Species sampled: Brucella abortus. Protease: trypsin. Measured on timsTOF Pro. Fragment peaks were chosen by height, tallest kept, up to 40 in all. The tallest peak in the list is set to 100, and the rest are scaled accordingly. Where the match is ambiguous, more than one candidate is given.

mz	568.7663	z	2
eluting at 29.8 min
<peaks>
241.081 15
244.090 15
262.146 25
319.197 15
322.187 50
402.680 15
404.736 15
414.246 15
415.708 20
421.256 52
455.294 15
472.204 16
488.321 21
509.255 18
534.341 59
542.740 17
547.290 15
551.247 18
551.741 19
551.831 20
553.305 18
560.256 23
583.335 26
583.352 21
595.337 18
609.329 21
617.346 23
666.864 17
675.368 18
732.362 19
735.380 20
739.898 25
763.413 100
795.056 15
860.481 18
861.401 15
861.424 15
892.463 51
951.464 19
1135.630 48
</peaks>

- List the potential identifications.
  {"DEENDLVFR": "99%"}

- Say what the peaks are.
  763.413 -> y6, 534.341 -> y4, 421.256 -> y3, 892.463 -> y7, 322.187 -> y2, 560.256 -> parent-NH3++, 472.204 -> int. ENDL

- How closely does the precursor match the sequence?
  The deviation from the calculated m/z of 568.7646 is +3.1 ppm.